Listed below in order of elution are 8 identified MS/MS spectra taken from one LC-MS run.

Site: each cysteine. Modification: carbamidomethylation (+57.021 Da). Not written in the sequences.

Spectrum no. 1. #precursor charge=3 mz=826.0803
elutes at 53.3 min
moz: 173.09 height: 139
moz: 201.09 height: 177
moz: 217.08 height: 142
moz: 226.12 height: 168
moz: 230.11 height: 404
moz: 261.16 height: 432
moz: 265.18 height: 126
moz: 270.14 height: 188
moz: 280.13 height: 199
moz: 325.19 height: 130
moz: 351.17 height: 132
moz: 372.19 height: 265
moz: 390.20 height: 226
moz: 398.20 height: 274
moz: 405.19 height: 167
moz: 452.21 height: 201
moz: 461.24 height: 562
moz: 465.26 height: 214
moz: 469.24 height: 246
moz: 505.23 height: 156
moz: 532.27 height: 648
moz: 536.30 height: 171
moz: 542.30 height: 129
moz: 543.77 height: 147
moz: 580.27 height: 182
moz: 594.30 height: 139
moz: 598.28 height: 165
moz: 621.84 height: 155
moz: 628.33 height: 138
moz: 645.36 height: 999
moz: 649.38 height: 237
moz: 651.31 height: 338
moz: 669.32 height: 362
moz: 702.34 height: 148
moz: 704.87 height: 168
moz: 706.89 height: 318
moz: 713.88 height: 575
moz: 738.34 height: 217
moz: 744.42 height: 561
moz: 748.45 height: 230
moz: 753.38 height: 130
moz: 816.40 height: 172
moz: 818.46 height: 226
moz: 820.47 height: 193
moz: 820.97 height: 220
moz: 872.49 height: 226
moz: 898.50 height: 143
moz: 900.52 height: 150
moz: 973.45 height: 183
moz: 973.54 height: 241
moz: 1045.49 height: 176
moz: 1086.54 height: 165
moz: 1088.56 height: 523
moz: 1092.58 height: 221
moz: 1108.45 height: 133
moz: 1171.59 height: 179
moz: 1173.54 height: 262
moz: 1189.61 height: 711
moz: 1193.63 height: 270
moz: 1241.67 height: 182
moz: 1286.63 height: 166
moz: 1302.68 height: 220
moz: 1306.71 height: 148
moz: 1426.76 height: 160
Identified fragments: 261.16 is y2+ +NK | 390.20 is y3+ +E | 461.24 is y4+ +A | 532.27 is y5+ +A | 645.36 is y6+ +L | 744.42 is y7+ +V | 872.49 is y8+ +Q | 1088.56 is y10+ +DT | 1189.61 is y11+ +T | 1302.68 is y12+ +L | 201.09 is b2+ +EA | 598.28 is b6+ | 669.32 is b7+ +A | 1045.49 is b11+ | 1173.54 is b12+ +Q | 1286.63 is b13+ +L | 372.19 is y3-H2O+ | 628.33 is y6-NH3+ | 1171.59 is y11-H2O+ | 280.13 is b3-H2O+ | 351.17 is b4-H2O+ | 452.21 is b5-H2O+ | 580.27 is b6-H2O+ | 651.31 is b7-H2O+ | 738.34 is b8-H2O+ | 173.09 is a2+ | 270.14 is a3+ | 217.08 is int(TD) | 230.11 is int(TQ) | 398.20 is int(PATQ)
Likeliest peptide: EAPATQASSTTQLTDTQVLAAENK at M+1, 0.90
Monoisotopic mass: 2474.2136 Da | From protein: Melanoma-associated antigen D2 (MAGED2, Q9UNF1) | Location: 77-100 | Observed mass: 2475.219 Da (M+1 peak)

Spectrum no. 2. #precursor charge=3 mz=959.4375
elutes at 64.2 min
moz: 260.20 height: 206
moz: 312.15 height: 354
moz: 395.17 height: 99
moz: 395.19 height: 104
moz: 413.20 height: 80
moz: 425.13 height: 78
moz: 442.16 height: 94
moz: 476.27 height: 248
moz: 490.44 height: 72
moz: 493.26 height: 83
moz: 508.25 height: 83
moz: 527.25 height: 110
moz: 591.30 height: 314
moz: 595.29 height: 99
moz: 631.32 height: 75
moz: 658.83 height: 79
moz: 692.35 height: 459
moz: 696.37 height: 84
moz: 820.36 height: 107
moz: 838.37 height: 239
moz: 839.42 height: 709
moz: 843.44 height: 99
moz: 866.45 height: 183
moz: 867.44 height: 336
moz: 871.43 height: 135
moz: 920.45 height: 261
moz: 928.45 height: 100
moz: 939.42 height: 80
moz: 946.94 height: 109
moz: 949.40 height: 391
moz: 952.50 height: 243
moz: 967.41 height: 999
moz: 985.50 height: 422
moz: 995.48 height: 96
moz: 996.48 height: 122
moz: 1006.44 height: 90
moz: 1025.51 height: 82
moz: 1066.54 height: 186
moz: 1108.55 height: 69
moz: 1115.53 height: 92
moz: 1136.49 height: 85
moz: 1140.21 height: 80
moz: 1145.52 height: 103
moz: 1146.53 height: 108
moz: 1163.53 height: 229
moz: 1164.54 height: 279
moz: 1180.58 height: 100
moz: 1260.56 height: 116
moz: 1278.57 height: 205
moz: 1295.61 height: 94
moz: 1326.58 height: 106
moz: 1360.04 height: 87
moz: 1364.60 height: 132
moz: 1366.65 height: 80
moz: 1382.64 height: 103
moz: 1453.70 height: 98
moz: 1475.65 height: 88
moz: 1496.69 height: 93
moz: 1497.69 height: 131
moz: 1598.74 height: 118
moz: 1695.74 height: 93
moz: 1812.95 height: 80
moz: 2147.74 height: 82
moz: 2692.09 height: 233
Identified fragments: 260.20 is y2+ +LK | 476.27 is y4+ +TD | 591.30 is y5+ +D | 692.35 is y6+ +T | 839.42 is y7+ +F | 952.50 is y8+ +L | 1066.54 is y9+ +N | 1180.58 is y10+ +N | 1295.61 is y11+ +D | 1382.64 is y12+ +S | 1496.69 is y13+ +N | 395.17 is b3+ +EQH | 508.25 is b4+ +L | 595.29 is b5+ +S | 838.37 is b7+ +EN | 967.41 is b8+ +E | 1163.53 is b10+ +PV | 1278.57 is b11+ +D | 820.36 is b7-H2O+ | 949.40 is b8-H2O+ | 1145.52 is b10-H2O+ | 1260.56 is b11-H2O+ | 1475.65 is b13-H2O+ | 939.42 is a8+ | 312.15 is int(PVD) | 413.20 is int(PVDT) | 527.25 is int(PVDTN) | 1146.53 is b10-H2O+ iso1 | 1164.54 is b10+ iso1 | 1497.69 is y13+ iso1
Likeliest peptide: EQHLSENEPVDTNSDNNLFTDTDLK at M+1, 0.90
Monoisotopic mass: 2874.2792 Da | From protein: Nibrin (NBN, O60934) | Location: 505-529 | Observed mass: 2875.291 Da (M+1 peak)

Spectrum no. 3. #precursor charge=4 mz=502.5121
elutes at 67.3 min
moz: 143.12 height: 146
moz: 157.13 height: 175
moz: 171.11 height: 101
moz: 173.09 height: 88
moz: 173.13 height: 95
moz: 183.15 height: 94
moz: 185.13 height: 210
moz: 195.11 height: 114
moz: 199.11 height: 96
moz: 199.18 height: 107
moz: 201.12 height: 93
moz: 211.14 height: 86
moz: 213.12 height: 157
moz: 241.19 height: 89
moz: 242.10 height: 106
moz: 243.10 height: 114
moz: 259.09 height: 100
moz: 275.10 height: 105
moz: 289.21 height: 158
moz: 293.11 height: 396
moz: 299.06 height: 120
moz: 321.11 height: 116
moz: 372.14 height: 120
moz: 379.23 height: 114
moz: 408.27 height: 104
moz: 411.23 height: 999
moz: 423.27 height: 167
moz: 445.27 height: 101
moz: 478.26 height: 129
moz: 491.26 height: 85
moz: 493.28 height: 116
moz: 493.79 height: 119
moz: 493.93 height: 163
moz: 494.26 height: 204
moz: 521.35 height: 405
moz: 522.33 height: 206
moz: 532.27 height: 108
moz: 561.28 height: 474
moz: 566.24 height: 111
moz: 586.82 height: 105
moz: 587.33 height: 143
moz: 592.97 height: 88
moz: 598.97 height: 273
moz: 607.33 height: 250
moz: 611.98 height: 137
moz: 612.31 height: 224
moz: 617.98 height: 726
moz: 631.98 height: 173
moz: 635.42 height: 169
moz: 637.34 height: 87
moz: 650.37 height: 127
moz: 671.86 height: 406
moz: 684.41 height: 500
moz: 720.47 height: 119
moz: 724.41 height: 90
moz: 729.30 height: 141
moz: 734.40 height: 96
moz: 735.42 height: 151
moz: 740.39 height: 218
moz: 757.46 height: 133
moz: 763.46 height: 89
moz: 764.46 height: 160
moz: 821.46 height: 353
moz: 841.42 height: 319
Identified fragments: 587.33 is y5+ | 493.28 is y8++ +RLE | 607.33 is y10++ +ID | 671.86 is y11++ +E | 740.39 is y12++ +H | 493.93 is y12+++ | 532.27 is y13+++ +D | 841.42 is y14++ +S | 561.28 is y14+++ | 598.97 is y15+++ +L | 617.98 is y16+++ +G | 213.12 is b2+ +[Acetyl]-LG | 195.11 is b2-H2O+ | 185.13 is a2+ | 493.79 is y8++ iso1 | 494.26 is y12+++ iso1
Likeliest peptide: [Acetyl]-LGLSDHEIDRLELQNGR, 0.99
Monoisotopic mass: 2006.0181 Da | From protein: Tumor necrosis factor receptor superfamily member 1A (TNFRSF1A, P19438) | Location: 378-394 | Observed mass: 2006.019 Da

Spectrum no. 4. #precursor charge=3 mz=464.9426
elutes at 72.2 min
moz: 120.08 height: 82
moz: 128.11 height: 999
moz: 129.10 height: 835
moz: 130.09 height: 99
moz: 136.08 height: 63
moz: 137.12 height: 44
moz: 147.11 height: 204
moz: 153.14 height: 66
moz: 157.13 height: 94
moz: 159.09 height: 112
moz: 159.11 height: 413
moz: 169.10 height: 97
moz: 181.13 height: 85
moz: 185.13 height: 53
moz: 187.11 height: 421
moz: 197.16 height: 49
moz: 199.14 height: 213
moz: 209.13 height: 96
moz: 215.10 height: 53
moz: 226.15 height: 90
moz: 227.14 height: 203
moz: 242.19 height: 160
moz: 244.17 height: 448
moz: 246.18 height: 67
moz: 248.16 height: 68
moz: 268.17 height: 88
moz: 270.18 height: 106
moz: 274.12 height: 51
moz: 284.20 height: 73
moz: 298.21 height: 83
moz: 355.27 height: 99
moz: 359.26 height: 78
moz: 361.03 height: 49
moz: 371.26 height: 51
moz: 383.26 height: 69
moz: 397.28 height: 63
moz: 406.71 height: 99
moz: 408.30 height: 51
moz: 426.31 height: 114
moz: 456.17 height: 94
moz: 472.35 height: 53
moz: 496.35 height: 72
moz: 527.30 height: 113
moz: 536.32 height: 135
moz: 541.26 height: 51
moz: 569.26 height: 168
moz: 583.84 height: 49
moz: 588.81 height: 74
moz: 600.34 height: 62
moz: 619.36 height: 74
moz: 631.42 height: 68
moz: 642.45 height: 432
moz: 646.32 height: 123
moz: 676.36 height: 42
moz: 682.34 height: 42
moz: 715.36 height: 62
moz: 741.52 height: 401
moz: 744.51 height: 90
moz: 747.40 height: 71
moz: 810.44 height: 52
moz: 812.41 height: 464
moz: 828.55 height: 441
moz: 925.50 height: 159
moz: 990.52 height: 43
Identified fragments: 147.11 is y1+ +K | 244.17 is y2+ +P | 600.34 is y5+ +DQI | 715.36 is y6+ +D | 812.41 is y7+ +P | 406.71 is y7++ | 925.50 is y8+ +L | 527.30 is y9++ +K | 583.84 is y10++ +I | 619.36 is y11++ +A | 227.14 is b2+ +[Acetyl]-LA | 129.10 is y1-H2O+ | 130.09 is y1-NH3+ | 226.15 is y2-H2O+ | 209.13 is b2-H2O+ | 128.11 is a1+ | 199.14 is a2+ | 355.27 is int(IKL) | 426.31 is int(AIKL) | 456.17 is int(PDDQ) | 569.26 is int(PDDQI)
Likeliest peptide: [Acetyl]-LAIKLPDDQIPK, 0.99
Monoisotopic mass: 1391.8024 Da | From protein: ATP-dependent 6-phosphofructokinase, platelet type (PFKP, Q01813) | Location: 397-408 | Observed mass: 1391.806 Da

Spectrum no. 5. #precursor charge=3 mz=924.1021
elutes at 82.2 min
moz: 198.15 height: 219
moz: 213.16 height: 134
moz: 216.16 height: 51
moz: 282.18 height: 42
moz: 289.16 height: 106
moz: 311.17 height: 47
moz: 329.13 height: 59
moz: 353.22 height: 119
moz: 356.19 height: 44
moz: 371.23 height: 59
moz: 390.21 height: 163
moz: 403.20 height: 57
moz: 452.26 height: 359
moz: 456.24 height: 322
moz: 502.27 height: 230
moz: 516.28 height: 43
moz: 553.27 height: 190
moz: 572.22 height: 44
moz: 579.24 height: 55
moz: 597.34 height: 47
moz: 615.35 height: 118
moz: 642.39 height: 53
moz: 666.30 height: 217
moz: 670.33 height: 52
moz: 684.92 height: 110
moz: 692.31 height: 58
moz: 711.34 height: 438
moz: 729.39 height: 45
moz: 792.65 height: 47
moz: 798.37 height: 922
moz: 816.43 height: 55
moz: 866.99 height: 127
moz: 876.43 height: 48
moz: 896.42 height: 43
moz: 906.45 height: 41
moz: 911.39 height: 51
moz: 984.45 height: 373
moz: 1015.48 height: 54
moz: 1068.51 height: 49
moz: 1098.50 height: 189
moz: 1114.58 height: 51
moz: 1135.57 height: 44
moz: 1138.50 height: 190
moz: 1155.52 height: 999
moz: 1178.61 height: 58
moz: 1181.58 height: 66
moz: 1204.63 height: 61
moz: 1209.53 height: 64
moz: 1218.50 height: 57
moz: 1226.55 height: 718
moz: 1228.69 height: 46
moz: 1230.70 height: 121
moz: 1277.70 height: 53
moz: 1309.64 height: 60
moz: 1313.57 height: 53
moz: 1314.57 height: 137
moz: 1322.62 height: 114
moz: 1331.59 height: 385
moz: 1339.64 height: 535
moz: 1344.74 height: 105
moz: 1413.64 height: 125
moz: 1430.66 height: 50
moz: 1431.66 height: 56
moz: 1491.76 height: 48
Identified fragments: 289.16 is y3+ +GGR | 390.21 is y4+ +T | 553.27 is y5+ +Y | 711.34 is y7+ +GT | 798.37 is y8+ +S | 984.45 is y9+ +W | 1098.50 is y10+ +N | 1155.52 is y11+ +G | 1226.55 is y12+ +A | 1339.64 is y13+ +L | 670.33 is y13++ | 213.16 is b2+ +VL | 371.23 is b4+ +SA | 502.27 is b5+ +M | 615.35 is b6+ +I | 729.39 is b7+ +N | 816.43 is b8+ +S | 1331.59 is b13+ | 1430.66 is b14+ +V | 1138.50 is y11-NH3+ | 1209.53 is y12-NH3+ | 1322.62 is y13-NH3+ | 282.18 is b3-H2O+ | 353.22 is b4-H2O+ | 597.34 is b6-H2O+ | 1313.57 is b13-H2O+ | 1314.57 is b13-NH3+ | 1413.64 is b14-NH3+ | 356.19 is int(LAGN) | 403.20 is int(LSAM) | 1431.66 is b14+ iso1
Likeliest peptide: VLSAMINSNDDNGVLAGNWSGTYTGGR at M+1, 0.90
Monoisotopic mass: 2768.2824 Da | From protein: Protein-glutamine gamma-glutamyltransferase E (TGM3, Q08188) | Location: 219-245 | Observed mass: 2769.284 Da (M+1 peak)

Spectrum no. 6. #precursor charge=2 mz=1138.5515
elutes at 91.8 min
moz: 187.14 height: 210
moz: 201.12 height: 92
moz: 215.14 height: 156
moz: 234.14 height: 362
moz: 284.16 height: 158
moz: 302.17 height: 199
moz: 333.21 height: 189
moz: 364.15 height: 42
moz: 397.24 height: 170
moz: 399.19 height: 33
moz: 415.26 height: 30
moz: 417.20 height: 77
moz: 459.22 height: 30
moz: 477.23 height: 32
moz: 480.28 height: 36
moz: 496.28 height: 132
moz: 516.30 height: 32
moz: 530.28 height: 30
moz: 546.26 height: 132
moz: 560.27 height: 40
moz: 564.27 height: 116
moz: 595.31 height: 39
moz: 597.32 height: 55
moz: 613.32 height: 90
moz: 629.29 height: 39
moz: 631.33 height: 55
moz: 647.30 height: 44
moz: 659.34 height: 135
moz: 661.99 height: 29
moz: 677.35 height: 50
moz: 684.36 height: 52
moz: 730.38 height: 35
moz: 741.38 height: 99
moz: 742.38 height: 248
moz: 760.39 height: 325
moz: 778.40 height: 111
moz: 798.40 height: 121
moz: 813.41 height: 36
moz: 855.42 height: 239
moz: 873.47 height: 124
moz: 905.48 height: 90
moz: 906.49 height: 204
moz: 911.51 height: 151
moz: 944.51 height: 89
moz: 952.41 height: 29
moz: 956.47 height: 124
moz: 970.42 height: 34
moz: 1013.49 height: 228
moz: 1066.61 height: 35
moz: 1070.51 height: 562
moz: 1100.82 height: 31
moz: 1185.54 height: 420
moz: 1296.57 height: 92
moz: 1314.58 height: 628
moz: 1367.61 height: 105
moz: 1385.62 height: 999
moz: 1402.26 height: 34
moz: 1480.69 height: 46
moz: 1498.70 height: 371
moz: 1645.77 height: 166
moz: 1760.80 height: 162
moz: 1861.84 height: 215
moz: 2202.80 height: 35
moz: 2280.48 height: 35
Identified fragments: 234.14 is y2+ +SK | 333.21 is y3+ +V | 496.28 is y4+ +Y | 597.32 is y5+ +T | 684.36 is y6+ +S | 741.38 is y7+ +G | 798.40 is y8+ +G | 855.42 is y9+ +G | 956.47 is y10+ +T | 1013.49 is y11+ +G | 1070.51 is y12+ +G | 1185.54 is y13+ +D | 1314.58 is y14+ +E | 1385.62 is y15+ +A | 1498.70 is y16+ +L | 1645.77 is y17+ +F | 1760.80 is y18+ +D | 1861.84 is y19+ +T | 215.14 is b2+ +TI | 302.17 is b3+ +S | 415.26 is b4+ +L | 516.30 is b5+ +T | 631.33 is b6+ +D | 778.40 is b7+ +F | 1296.57 is y14-H2O+ | 1367.61 is y15-H2O+ | 1480.69 is y16-H2O+ | 284.16 is b3-H2O+ | 397.24 is b4-H2O+ | 613.32 is b6-H2O+ | 760.39 is b7-H2O+ | 873.47 is b8-H2O+ | 944.51 is b9-H2O+ | 187.14 is a2+ | 201.12 is int(IS) | 364.15 is int(TDF) | 417.20 is int(SLTD) | 477.23 is int(LTDF)
Likeliest peptide: TISLTDFLAEDGGTGGGSTYVSK, 0.99
Monoisotopic mass: 2275.0856 Da | From protein: Eukaryotic translation initiation factor 4B (EIF4B, P23588) | Location: 14-36 | Observed mass: 2275.088 Da

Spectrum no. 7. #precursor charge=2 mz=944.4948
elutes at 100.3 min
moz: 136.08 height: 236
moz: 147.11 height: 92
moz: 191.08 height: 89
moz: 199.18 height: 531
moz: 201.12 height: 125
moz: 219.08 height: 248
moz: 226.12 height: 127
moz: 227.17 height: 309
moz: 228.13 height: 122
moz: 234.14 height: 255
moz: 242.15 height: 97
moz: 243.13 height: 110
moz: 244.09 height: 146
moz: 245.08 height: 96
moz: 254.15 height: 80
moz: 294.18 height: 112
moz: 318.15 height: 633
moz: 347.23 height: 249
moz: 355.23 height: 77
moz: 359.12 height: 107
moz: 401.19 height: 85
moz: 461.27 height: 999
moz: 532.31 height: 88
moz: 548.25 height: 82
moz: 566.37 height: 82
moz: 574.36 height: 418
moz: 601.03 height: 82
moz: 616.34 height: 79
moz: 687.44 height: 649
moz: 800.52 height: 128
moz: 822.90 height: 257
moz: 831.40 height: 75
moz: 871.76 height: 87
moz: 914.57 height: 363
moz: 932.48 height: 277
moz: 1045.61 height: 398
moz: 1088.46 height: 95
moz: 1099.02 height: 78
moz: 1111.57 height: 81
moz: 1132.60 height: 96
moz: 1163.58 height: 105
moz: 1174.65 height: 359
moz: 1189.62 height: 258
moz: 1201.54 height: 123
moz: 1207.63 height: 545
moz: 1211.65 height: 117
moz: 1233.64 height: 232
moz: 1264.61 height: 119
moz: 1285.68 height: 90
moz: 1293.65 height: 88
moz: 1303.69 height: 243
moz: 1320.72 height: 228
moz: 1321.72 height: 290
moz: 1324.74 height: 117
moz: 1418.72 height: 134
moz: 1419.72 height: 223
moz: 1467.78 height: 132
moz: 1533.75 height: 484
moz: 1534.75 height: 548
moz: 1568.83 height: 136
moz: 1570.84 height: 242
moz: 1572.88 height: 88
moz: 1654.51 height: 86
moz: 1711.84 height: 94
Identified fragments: 147.11 is y1+ +K | 234.14 is y2+ +S | 347.23 is y3+ +L | 461.27 is y4+ +N | 574.36 is y5+ +I | 687.44 is y6+ +L | 800.52 is y7+ +I | 914.57 is y8+ +N | 1045.61 is y9+ +M | 1174.65 is y10+ +E | 1303.69 is y11+ +E | 1418.72 is y12+ +D | 1533.75 is y13+ +D | 227.17 is b2+ +LL | 355.23 is b3+ +Q | 1088.46 is b9+ | 1201.54 is b10+ +I | 1285.68 is y11-H2O+ | 199.18 is a2+ | 201.12 is int(LS) | 228.13 is int(NI) | 242.15 is int(LQ) | 244.09 is int(QD) | 245.08 is int(DE) | 359.12 is int(QDD) | 1419.72 is y12+ iso1 | 1534.75 is y13+ iso1
Likeliest peptide: LLQDDEEMNILINLSK, 0.99
Monoisotopic mass: 1886.9659 Da | From protein: Dual specificity calcium/calmodulin-dependent 3',5'-cyclic nucleotide phosphodiesterase 1C (PDE1C, Q14123) | Location: 308-323 | Observed mass: 1886.975 Da

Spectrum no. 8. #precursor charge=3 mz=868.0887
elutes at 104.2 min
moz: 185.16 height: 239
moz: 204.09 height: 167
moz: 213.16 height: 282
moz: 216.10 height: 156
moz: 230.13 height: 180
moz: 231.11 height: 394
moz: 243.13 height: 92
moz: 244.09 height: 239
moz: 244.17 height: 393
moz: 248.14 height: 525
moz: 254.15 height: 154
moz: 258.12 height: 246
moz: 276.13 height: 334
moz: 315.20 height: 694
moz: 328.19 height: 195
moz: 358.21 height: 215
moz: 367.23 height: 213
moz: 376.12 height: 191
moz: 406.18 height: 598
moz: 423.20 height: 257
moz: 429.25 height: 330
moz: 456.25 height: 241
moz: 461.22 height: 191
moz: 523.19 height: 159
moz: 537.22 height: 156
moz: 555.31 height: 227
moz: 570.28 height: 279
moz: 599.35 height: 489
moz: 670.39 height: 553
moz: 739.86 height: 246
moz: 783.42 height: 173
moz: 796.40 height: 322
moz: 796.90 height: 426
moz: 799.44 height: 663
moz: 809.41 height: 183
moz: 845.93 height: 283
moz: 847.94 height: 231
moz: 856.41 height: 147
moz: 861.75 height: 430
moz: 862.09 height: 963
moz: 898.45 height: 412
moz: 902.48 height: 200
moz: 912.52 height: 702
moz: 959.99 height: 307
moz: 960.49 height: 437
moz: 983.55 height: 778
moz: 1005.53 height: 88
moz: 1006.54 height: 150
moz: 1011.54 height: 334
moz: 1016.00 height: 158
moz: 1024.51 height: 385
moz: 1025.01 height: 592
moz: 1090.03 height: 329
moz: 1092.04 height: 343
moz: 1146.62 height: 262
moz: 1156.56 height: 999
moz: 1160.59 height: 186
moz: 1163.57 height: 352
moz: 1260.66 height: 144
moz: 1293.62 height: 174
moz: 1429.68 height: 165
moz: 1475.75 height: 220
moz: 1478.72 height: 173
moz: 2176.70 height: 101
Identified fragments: 244.17 is y2+ +PK | 358.21 is y3+ +N | 1156.56 is y10+ | 1293.62 is y11+ +H | 739.86 is y13++ +AN | 796.40 is y14++ +L | 845.93 is y15++ +V | 902.48 is y16++ +I | 959.99 is y17++ +D | 1024.51 is y18++ +E | 1090.03 is y19++ +M | 1163.57 is y20++ +F | 276.13 is b2+ +QF | 423.20 is b3+ +F | 1016.00 is y18-NH3++ | 258.12 is b2-H2O+ | 406.18 is b3-NH3+ | 537.22 is b4-NH3+ | 248.14 is a2+ | 861.75 is parent-H2O+++ | 862.09 is parent-NH3+++ | 185.16 is int(IV-CO) | 213.16 is int(IV) | 328.19 is int(DIV) | 376.12 is int(MED) | 523.19 is int(FMED) | 796.90 is y14++ iso1 | 960.49 is y17++ iso1 | 1025.01 is y18++ iso1
Likeliest peptide: QFFMEDIVLANHPDIFNPDNPK at M+1, 0.90
Monoisotopic mass: 2600.2370 Da | From protein: Double-strand break repair protein MRE11 (MRE11, P49959) | Location: 306-327 | Observed mass: 2601.244 Da (M+1 peak)

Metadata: The sample was obtained from Homo sapiens. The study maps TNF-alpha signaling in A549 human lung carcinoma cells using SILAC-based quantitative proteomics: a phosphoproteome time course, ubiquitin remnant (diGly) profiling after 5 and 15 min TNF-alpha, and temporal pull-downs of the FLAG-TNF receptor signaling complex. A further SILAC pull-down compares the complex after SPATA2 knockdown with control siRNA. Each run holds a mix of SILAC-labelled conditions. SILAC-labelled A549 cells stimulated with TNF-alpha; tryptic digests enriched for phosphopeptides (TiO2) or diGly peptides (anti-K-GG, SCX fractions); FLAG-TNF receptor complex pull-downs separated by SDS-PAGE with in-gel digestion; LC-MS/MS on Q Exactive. Sample details: strain: A549; material: cells; treatment: TNF-alpha; extract: FLAG-TNF receptor complex pull-down, in-gel digestion; method: SILAC labelling; fraction: 3. The protease used was trypsin. The fragmentation method was HCD.